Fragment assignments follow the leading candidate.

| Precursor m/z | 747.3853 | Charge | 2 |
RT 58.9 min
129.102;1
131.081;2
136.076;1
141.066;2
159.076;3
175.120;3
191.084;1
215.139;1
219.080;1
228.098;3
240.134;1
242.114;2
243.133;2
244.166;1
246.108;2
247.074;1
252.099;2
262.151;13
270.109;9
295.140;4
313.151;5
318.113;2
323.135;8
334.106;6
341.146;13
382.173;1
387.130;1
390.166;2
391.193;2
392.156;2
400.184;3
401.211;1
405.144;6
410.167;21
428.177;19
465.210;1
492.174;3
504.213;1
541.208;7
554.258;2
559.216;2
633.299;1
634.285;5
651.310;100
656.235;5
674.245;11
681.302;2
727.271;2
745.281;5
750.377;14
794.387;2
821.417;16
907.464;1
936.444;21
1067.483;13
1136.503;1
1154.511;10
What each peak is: 129.102 = y1-18, 136.076 = imm Y, 215.139 = a2, 243.133 = b2, 244.166 = y2, 681.302 = y5, 794.387 = y6, 907.464 = y7
Potential peptides:
* LESGSLLIYNC[Carbamidomethyl]PK (0.90)
Mods: carbamidomethylation on C11; Elemental formula: C66H108N16O21S; Calculated mass: 1492.7596 Da; Precursor mass error: -2.4 ppm; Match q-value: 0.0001; Species: Dicentrarchus labrax; Observed mass: 1492.756 Da; Order not shown by the fragments: L1-E2, S3-L6, Y9-C11, P12-K13

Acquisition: organism=Dicentrarchus labrax. The study characterises the serum proteome of European sea bass by shotgun proteomics and compares serum from fish vaccinated against red-spotted grouper nervous necrosis nodavirus (RGNNV) with serum from unvaccinated fish. The sample: material: blood serum. Protease: trypsin. The mass spectrometer used for acquisition was Orbitrap Exploris 480.